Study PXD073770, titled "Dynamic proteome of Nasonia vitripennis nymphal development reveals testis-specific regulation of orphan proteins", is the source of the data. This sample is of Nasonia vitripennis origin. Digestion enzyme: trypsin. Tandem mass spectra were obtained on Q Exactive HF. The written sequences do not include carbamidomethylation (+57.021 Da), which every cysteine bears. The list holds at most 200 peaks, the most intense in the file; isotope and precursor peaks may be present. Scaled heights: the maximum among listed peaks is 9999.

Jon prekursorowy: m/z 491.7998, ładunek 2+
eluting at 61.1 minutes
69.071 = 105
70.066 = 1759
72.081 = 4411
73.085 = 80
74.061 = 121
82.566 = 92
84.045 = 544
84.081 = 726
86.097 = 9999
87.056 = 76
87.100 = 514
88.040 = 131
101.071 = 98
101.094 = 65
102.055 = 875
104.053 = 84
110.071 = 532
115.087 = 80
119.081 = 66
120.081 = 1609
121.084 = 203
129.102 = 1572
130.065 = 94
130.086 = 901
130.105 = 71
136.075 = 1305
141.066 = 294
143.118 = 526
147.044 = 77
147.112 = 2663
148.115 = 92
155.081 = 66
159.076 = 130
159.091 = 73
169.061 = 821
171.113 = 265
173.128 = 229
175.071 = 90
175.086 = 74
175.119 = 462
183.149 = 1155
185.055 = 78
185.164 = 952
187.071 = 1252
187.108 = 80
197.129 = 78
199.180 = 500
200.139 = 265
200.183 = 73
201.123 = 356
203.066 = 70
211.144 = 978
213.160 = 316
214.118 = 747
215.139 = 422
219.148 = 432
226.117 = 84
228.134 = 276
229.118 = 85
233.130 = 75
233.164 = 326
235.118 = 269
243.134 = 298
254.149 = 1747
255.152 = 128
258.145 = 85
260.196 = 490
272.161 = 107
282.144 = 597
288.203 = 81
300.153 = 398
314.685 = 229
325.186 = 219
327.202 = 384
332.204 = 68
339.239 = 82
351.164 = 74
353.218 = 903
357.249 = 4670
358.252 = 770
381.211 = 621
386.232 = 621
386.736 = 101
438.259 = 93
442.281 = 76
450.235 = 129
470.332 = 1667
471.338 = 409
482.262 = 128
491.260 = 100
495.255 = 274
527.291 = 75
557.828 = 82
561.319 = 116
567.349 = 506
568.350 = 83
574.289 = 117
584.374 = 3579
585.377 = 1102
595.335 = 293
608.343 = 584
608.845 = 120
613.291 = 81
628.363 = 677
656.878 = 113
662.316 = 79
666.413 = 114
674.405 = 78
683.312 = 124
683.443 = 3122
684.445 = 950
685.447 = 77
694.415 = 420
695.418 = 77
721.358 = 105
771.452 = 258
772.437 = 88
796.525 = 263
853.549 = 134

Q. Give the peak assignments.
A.
y1: 147.112
y2: 260.196
y3: 357.249
y4: 470.332
y5: 584.374
y6: 683.443
y7: 796.525
y8: 853.549
b2: 187.071
b3: 300.153
y1-H2O: 129.102
y1-NH3: 130.086
y3-H2O: 339.239
y5-NH3: 567.349
y6-NH3: 666.413
b2-H2O: 169.061
b3-H2O: 282.144
b4-H2O: 381.211
b5-H2O: 495.255
b6-H2O: 608.343
a1: 102.055
a2: 159.076
a3: 272.161
internal GI-CO: 143.118
internal GI: 171.113
internal LP-CO: 183.149
internal IV-CO: 185.164
internal NL-CO: 200.139
internal LP: 211.144
internal IV: 213.160
internal VN: 214.118
internal NL: 228.134
internal NLP: 325.186
internal IVN: 327.202
immonium P: 70.066
immonium V: 72.081
immonium E-H2O: 84.045
immonium K-NH3: 84.081
immonium L/I: 86.097
immonium N: 87.056
immonium V M+1: 73.085
immonium L/I M+1: 87.100
y1-H2O M+1: 130.105
y1 M+1: 148.115
y3 M+1: 358.252
y4 M+1: 471.338
y5-NH3 M+1: 568.350
y5 M+1: 585.377
y6 M+1: 684.445
y6 M+2: 685.447

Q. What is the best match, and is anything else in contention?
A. {"EGIVNLPIK": "99%"}

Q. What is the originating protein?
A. Ras-related protein Rab (A0A7M7Q9T5), residues 153 to 161; the same sequence is also encoded elsewhere (other genes: 3).

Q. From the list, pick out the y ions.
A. y1, y2, y3, y4, y5, y6, y7 and y8.

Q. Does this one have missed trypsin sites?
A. None.